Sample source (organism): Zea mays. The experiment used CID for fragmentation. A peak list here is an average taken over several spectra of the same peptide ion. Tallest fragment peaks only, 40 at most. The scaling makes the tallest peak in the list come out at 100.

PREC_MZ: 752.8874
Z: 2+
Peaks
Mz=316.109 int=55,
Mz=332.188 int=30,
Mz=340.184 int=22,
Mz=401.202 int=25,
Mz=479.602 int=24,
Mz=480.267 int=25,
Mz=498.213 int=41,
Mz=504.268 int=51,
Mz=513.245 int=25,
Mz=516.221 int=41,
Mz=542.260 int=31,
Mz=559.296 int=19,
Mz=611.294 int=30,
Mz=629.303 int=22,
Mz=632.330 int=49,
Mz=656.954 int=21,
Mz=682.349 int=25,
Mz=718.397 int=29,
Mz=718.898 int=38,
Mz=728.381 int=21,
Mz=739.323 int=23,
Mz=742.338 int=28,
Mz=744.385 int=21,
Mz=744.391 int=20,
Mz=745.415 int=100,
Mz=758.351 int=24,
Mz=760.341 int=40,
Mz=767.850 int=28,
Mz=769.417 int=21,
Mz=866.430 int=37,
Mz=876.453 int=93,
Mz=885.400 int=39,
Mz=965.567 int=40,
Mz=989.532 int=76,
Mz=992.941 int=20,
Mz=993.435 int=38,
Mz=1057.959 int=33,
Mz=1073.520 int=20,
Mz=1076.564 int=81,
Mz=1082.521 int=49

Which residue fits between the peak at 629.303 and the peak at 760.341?
Gap 131.038: methionine (M), residue mass 131.040.

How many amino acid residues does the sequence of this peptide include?
Its length is 14 residues.

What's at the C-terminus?
K, that is, lysine.

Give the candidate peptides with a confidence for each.
AEDLSLMLQATQGK
Posterior probability: 0.99

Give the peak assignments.
332.188 -> y3; 504.268 -> y5; 632.330 -> y6; 745.415 -> y7; 876.453 -> y8; 989.532 -> y9; 1076.564 -> y10; 316.109 -> b3; 516.221 -> b5; 629.303 -> b6; 760.341 -> b7; 728.381 -> y7-NH3; 498.213 -> b5-H2O; 611.294 -> b6-H2O; 742.338 -> b7-H2O

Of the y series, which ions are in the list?
y3, y5, y6, y7, y8, y9 and y10.

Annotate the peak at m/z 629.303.
The ion observed at m/z 629.303 is b6. It represents the first 6 residues (AEDLSL), charge 1+.

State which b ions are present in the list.
b3, b5, b6 and b7.